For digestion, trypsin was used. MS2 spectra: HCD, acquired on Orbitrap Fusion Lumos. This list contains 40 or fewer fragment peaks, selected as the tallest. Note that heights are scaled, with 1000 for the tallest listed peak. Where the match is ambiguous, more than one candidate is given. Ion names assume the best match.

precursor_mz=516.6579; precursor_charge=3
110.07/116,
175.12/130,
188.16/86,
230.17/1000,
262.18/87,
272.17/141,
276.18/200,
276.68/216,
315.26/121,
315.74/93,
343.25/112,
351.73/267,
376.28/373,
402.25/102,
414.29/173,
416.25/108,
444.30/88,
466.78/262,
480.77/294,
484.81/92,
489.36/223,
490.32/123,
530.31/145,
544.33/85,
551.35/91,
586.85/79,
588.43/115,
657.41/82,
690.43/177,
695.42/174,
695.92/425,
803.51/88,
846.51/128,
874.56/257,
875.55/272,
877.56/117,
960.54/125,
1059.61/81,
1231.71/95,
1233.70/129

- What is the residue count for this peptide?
  7 residues in total.

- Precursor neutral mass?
  Subtract 1.00728 from the m/z and multiply the result by 3: 1546.952 Da.

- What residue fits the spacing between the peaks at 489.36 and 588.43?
  The gap comes to 99.07. The residue that fits is valine (V), residue mass 99.07.

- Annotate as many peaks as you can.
  376.28 is y1, 489.36 is y2, 588.43 is y3, 846.51 is y5, 351.73 is b2++, 416.25 is b3++, 960.54 is b4, 480.77 is b4++, 1059.61 is b5, 530.31 is b5++, 586.85 is b6++, 230.17 is tag ion

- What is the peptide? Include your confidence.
  1) [TMT6plex]-K[TMT6plex]DEEVLK[TMT6plex] (99%)

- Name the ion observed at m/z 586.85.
  m/z 586.85 is identified as b6++, representing the first 6 residues (KDEEVL), charge 2+.

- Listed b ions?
  b2, b3, b4, b5 and b6.

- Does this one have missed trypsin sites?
  Missed sites: 1, after K1.

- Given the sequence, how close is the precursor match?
  The m/z should be 516.6586 in theory, so the error is -1.3 ppm.